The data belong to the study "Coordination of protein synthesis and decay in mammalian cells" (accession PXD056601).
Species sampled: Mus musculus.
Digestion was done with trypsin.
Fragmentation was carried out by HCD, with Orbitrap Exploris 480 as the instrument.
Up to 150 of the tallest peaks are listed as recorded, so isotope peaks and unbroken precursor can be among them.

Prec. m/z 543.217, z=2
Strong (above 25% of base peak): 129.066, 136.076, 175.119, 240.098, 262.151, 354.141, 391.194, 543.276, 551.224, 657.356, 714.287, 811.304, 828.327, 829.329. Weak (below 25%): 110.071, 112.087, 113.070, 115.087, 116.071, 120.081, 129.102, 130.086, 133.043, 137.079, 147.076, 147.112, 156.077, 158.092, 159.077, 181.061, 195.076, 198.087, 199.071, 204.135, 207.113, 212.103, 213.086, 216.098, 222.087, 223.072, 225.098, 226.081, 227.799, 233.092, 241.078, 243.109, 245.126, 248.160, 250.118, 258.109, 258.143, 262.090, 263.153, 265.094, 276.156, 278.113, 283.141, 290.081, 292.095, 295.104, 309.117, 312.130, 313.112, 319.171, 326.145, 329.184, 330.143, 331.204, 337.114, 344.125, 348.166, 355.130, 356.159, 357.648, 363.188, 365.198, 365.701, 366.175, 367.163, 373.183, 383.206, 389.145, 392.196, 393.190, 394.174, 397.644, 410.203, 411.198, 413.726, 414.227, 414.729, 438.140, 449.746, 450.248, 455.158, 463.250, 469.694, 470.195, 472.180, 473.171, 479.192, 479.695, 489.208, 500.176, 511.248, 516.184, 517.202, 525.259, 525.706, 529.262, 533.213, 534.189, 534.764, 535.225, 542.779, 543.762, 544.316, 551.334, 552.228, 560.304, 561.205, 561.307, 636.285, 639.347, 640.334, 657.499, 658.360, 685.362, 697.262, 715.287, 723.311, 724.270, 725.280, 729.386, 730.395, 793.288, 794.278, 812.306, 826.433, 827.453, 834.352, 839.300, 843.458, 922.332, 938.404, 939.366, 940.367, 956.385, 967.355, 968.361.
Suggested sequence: EQNYC[+57.0215]ESR
Confidence: 99%
Also possible: none
Elemental formula: C42H64N14O18S; Monoisotopic mass: 1084.4244 Da; Matched intensity: 45%; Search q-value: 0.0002; From protein: Golgi to ER traffic protein 4 homolog (Get4, Q9D1H7); Protein positions: 156-163; Species: Mus musculus; Measured neutral mass: 1084.419 Da; Residues the ladder does not order: none
Peak annotations: 112.087 -> R-NH3 immonium, 133.043 -> C(cam) immonium, 136.076 -> Y immonium, 137.079 -> Y immonium isotope, 158.092 -> y_1-NH3, 175.119 -> y_1, 240.098 -> b_2-H2O, 245.126 -> y_2-NH3, 250.118 -> int. NY-CO, 258.109 -> b_2, 262.151 -> y_2, 263.153 -> y_2 isotope, 278.113 -> int. NY, 290.081 -> int. C[+57.0215]E, 354.141 -> b_3-H2O, 357.648 -> y_5++, 373.183 -> y_3-H2O, 391.194 -> y_3, 392.196 -> y_3 isotope, 469.694 -> y_7-H2O++, 470.195 -> y_7-H2O++ isotope, 517.202 -> b_4-H2O, 533.213 -> y_4-H2O, 551.224 -> y_4, 552.228 -> y_4 isotope, 697.262 -> y_5-NH3, 714.287 -> y_5, 715.287 -> y_5 isotope, 811.304 -> y_6-NH3, 812.306 -> y_6-NH3 isotope, 828.327 -> y_6, 829.329 -> y_6 isotope, 939.366 -> y_7-NH3, 940.367 -> y_7-NH3 isotope, 956.385 -> y_7
Likely interfering peptide: QNSVPPSQTK, 2+, precursor 543.28. Ions: 147.112 -> y_1, 243.109 -> b_2, 248.160 -> y_2, 330.143 -> b_3, 463.250 -> y_4, 560.304 -> y_5, 657.356 -> y_6, 843.458 -> y_8